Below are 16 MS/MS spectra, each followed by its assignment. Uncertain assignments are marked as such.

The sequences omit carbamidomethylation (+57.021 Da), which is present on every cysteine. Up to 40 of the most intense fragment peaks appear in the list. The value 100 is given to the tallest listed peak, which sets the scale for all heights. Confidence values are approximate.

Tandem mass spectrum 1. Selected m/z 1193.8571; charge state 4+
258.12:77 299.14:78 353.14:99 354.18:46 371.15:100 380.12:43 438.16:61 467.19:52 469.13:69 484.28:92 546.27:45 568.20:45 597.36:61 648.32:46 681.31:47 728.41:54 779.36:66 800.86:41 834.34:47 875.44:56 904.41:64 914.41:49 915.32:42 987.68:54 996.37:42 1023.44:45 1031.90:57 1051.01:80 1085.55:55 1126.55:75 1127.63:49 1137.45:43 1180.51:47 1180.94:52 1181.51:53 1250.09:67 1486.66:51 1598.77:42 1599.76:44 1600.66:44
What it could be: unknown

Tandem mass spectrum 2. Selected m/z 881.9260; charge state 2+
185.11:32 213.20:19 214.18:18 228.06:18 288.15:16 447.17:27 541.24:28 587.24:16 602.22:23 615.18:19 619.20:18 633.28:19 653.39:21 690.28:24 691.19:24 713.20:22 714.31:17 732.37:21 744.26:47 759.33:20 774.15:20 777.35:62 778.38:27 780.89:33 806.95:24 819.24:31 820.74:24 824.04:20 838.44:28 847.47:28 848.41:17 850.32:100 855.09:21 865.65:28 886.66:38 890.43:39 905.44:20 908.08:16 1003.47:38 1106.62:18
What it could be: no reliable match

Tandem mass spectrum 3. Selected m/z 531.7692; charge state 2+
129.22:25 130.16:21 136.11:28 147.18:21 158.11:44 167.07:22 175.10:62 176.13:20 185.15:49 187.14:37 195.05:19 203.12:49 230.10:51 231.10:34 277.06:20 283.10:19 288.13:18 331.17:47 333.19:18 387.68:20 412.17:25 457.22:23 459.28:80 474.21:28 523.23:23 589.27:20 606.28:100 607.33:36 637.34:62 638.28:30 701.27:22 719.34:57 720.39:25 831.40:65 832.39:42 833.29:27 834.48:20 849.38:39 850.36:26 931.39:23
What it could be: no reliable match

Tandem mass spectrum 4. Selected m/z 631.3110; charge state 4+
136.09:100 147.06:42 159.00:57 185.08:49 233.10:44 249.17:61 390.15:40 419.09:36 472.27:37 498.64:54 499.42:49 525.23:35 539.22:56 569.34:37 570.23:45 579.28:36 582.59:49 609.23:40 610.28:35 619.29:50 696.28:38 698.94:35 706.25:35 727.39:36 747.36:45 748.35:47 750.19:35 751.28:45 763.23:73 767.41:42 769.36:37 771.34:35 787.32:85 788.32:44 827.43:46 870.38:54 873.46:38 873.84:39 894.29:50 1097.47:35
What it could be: unassigned

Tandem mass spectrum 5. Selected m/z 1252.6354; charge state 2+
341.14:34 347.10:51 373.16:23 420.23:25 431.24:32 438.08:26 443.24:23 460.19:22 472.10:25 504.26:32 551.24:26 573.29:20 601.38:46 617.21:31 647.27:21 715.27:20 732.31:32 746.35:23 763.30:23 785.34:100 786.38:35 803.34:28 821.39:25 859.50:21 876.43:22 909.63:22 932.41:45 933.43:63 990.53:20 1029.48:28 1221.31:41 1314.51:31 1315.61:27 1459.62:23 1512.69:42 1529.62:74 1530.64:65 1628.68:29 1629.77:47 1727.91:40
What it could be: unidentified

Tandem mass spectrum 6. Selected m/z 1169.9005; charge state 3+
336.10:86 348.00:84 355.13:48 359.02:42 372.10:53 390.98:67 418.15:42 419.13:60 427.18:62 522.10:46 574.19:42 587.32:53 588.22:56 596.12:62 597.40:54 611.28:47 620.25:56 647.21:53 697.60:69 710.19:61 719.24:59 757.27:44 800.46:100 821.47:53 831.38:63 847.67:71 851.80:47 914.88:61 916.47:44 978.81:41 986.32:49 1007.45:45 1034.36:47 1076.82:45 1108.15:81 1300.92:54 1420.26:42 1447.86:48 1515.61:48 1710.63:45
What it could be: {"ANYSLEYMAALLTANSGDQDKVQKYLANCQK": "about even, 40%"}
Assignments: y5 at 620.25, y18++ at 1034.36, b19++ at 1007.45

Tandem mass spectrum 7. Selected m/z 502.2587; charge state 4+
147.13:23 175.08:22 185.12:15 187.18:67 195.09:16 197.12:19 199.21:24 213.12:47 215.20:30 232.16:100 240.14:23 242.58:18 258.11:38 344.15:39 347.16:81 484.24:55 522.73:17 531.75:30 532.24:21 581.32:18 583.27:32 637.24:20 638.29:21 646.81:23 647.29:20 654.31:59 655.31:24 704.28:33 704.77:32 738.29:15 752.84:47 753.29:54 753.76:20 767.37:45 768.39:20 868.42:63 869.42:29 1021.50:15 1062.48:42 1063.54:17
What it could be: not identified

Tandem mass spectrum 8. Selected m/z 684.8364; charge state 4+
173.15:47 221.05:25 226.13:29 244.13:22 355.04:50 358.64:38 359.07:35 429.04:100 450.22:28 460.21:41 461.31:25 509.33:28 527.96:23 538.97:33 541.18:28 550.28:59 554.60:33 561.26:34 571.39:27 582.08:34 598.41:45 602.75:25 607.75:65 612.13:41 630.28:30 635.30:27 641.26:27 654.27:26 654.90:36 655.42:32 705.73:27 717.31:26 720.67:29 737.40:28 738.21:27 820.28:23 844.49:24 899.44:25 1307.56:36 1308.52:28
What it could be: no peptide assigned

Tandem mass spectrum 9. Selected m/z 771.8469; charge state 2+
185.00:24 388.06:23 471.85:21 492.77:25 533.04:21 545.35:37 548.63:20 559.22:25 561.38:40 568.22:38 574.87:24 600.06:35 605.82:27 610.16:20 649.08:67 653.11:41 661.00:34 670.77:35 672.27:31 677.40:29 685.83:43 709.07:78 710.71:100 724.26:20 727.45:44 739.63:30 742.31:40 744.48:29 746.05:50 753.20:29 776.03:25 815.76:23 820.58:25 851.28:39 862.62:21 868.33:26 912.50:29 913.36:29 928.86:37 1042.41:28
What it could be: no peptide assigned

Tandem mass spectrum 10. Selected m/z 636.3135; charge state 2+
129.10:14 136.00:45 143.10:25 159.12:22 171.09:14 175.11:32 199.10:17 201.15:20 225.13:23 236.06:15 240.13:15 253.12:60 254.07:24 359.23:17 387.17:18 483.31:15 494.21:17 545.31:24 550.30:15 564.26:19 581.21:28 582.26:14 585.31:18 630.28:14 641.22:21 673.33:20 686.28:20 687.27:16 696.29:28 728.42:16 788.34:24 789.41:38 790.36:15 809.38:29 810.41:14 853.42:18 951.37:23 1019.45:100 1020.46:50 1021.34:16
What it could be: {"DHPIIDFVCR": "highly likely, 90%"}
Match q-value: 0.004 | Species: Trichodesmium erythraeum
Assignments: y1 +R at 175.11, y4 +FVC at 581.21, y5 +D at 696.29, y6 +I at 809.38, y8 +PI at 1019.45, b2 +DH at 253.12, y4-NH3 at 564.26, b2-NH3 at 236.06, b6-H2O at 673.33, a2 at 225.13, y4 M+1 at 582.26, y6 M+1 at 810.41, y8 M+1 at 1020.46

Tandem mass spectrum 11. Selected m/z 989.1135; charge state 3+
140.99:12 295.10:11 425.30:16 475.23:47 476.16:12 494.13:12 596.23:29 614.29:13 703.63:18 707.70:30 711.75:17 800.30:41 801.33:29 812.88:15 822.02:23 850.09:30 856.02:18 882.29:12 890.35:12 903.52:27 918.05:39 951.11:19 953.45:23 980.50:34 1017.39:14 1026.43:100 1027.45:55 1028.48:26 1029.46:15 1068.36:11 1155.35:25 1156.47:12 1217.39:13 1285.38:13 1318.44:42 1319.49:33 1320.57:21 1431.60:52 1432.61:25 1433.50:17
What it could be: no reliable match

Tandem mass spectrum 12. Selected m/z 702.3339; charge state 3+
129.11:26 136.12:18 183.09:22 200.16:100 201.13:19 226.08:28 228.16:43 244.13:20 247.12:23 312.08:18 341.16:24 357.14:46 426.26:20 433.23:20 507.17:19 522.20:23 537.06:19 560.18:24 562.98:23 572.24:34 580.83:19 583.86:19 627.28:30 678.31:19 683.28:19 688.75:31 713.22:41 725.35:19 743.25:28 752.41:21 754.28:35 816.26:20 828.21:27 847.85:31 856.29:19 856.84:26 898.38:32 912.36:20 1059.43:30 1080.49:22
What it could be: unassigned

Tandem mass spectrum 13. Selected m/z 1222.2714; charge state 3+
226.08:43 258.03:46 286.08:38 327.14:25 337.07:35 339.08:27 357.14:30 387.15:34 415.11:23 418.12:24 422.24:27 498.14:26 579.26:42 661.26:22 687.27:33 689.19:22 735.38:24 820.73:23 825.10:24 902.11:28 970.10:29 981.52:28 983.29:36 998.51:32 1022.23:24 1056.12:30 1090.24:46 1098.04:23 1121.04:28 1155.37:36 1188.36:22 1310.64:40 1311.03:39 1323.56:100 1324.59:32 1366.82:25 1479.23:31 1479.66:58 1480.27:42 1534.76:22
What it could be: not identified

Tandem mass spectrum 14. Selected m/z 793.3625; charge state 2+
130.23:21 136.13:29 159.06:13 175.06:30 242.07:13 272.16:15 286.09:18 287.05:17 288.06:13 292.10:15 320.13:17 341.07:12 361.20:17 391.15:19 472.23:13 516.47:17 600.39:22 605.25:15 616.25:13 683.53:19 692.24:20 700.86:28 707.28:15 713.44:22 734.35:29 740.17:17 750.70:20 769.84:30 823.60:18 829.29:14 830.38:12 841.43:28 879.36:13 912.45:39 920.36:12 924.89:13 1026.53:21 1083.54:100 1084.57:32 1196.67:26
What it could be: not identified

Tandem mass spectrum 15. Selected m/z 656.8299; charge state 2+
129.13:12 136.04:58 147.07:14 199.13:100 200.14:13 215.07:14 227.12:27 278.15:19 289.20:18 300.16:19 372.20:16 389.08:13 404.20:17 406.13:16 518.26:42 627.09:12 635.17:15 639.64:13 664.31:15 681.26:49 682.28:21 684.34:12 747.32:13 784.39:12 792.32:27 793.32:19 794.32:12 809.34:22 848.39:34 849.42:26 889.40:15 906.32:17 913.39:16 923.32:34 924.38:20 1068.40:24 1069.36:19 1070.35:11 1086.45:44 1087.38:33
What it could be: unassigned

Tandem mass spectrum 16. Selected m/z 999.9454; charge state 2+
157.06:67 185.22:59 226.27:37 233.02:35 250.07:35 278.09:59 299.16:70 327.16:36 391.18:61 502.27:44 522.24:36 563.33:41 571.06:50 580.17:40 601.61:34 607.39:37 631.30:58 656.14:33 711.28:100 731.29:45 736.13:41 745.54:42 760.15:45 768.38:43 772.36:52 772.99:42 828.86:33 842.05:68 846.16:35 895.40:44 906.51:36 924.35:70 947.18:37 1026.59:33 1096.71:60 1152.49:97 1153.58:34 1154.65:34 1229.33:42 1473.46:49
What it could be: no reliable match

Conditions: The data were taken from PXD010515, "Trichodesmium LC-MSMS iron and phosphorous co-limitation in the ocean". The sample is from Trichodesmium erythraeum IMS101. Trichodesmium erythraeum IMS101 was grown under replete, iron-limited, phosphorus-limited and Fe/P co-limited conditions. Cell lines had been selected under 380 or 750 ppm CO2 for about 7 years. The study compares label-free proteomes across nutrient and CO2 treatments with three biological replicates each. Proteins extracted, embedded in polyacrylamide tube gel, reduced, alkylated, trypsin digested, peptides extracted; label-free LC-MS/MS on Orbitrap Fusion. Recorded for this sample: strain: IMS101. Protease used: trypsin. The measurements were made on Orbitrap Fusion. Fragment masses are of low resolution, good to about 0.5 m/z.